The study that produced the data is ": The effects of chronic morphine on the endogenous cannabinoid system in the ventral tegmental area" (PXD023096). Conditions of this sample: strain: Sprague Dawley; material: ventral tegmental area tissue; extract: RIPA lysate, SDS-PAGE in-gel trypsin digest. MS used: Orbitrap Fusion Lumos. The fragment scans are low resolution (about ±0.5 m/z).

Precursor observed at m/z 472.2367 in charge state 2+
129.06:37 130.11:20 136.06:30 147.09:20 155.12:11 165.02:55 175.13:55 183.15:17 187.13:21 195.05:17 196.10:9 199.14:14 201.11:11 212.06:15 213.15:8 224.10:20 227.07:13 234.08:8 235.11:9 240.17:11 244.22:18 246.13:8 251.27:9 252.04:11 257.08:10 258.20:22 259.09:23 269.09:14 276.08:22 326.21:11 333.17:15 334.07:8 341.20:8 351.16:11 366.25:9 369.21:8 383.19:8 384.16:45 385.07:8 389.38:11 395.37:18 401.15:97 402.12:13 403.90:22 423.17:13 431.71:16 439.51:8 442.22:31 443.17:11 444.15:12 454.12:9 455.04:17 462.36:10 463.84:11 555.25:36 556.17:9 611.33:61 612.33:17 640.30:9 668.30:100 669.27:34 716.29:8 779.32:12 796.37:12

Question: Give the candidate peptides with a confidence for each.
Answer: M(ox)QGPIPER
Match confidence: 99%

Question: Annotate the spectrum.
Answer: 175.13: y1+ | 259.09: b2-NH3+ | 276.08: b2+ | 333.17: b3+ | 383.19: y3-H2O+ | 384.16: y3-NH3+ | 385.07: y3-NH3+ iso1 | 401.15: y3+ | 402.12: y3+ iso1 | 611.33: y5+ | 612.33: y5+ iso1 | 640.30: b6+ | 668.30: y6+ | 669.27: y6+ iso1 | 796.37: y7+

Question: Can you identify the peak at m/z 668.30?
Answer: Ion: y6+. m/z: 668.30. Corresponds to the last 6 residues (GPIPER), charge 1+.

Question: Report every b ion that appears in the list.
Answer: b2, b3 and b6.